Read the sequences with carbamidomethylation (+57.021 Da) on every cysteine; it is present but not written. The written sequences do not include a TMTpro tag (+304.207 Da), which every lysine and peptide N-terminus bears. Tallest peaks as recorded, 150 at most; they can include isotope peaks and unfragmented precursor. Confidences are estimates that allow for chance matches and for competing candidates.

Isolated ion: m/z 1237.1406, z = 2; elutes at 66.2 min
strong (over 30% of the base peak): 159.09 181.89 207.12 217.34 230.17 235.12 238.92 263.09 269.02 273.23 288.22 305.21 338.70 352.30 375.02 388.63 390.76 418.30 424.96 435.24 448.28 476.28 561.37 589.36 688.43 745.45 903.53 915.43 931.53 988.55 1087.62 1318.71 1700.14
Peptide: GNIVGWGVTEIQPHGGAQYVS [90%]
Precursor mass error: -2.2 ppm; Share of listed intensity explained: 57%; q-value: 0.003; Taxon: Homo sapiens; Residues the ladder does not order: G1-N2, T9-Q12, P13-S21
Labelled peaks:
m/z 915.43: y9
m/z 476.28: b2
m/z 589.36: b3
m/z 688.43: b4
m/z 745.45: b5
m/z 931.53: b6
m/z 988.55: b7
m/z 1087.62: b8
m/z 448.28: a2
m/z 561.37: a3
m/z 903.53: a6
m/z 207.12: int. PH-CO
m/z 235.12: int. PH
m/z 159.09: imm W
m/z 305.21: cleaved tag

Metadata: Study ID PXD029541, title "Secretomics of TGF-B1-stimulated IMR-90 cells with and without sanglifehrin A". Derived from Homo sapiens. Experimental condition: strain: IMR-90; material: lung fibroblast culture supernatant (secretome); method: TMT multiplexed, Orbitrap Fusion Lumos; extract: tryptic peptides. Protease for the digest: trypsin.